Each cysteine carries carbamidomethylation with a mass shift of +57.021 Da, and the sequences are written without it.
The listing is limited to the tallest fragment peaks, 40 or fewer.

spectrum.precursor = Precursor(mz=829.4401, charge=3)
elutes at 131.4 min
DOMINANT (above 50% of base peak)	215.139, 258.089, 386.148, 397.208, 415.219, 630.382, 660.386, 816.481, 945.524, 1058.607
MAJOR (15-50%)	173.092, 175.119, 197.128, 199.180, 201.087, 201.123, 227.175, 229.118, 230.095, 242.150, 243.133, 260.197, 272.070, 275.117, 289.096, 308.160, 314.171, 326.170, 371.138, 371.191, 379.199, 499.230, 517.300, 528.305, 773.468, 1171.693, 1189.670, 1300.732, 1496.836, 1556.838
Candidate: EITAIESSVPCQLLESVLQELK
Confidence in the match: near certain
Mods: only the fixed ones; Formula: C108H184N26O38S; Theoretical neutral mass: 2485.2986 Da; Mass error: -0.0 ppm; Bonds covered: 11 of 21; Source protein: Nuclear pore complex protein Nup155 (NUP155, O75694); Position in protein: 694-715; Taxon: Homo sapiens; Order not fixed by the main ion series: E1-I2, T3-A4, E6-V9, P10-Q12, S16-V17, Q19-E20, L21-K22
Peak labels: TA internal = 173.09, VP internal = 197.13, LL-CO internal = 199.18, a2+ = 215.14, LL internal = 227.18, PC-CO internal = 230.10, QL internal = 242.15, b2+ = 243.13, PC internal = 258.09, y2+ = 260.20, CQ internal = 289.10, AIE internal = 314.17, b3-H2O+ = 326.17, LQE internal = 371.19, PCQ internal = 386.15, b4-H2O+ = 397.21, b4+ = 415.22, PCQL internal = 499.23, y4+ = 517.30, b5+ = 528.31, y5+ = 630.38, y7+ = 816.48, y8+ = 945.52, y9+ = 1058.61, y10+ = 1171.69, y13+ = 1556.84

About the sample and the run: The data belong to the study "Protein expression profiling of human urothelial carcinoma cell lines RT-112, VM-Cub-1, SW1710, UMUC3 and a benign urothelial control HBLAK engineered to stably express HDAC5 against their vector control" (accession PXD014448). Sample source (organism): Homo sapiens. The study examines how stable lentiviral overexpression of HDAC5 changes the proteome of four urothelial carcinoma cell lines (RT112, VM-Cub-1, SW1710, UM-UC-3), each compared with its vector-only control. A benign immortalized urothelial cell line (HBLAK) with vector only was included as a non-cancerous reference. Recorded for this sample: strain: SW1710; material: cultured cells; genotype: HDAC5 overexpression (lentiviral); health: urothelial carcinoma; medium: DMEM GlutaMAX with 10% fetal calf serum. The proteins had been digested by trypsin. Acquisition details: instrument Q Exactive, fragmentation HCD.